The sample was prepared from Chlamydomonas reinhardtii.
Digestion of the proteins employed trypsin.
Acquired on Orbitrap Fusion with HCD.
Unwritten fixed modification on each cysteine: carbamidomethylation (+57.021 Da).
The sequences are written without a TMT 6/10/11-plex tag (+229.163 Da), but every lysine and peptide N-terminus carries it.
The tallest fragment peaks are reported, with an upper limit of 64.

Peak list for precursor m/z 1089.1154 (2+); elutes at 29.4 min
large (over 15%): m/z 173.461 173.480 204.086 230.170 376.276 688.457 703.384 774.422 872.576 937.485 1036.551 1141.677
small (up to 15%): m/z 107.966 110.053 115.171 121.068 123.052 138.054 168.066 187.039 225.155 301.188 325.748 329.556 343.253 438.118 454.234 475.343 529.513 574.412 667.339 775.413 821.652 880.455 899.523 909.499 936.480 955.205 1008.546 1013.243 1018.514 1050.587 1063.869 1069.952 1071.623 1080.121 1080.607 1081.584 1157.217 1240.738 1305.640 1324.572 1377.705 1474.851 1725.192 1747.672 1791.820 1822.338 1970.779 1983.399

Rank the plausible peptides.
#1 LSSADAYVPGDAINVVK (prob. 0.99)

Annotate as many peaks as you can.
[(230.170, "intact tag"), (343.253, "b(1)+"), (376.276, "y(1)+"), (475.343, "y(2)+"), (574.412, "y(3)+"), (688.457, "y(4)+"), (703.384, "b(5)+"), (774.422, "b(6)+"), (872.576, "y(6)+"), (937.485, "b(7)+"), (1036.551, "b(8)+"), (1080.121, "parent-H2O++"), (1080.607, "parent-NH3++"), (1141.677, "y(9)+"), (1240.738, "y(10)+"), (1305.640, "b(11)+"), (1474.851, "y(12)+")]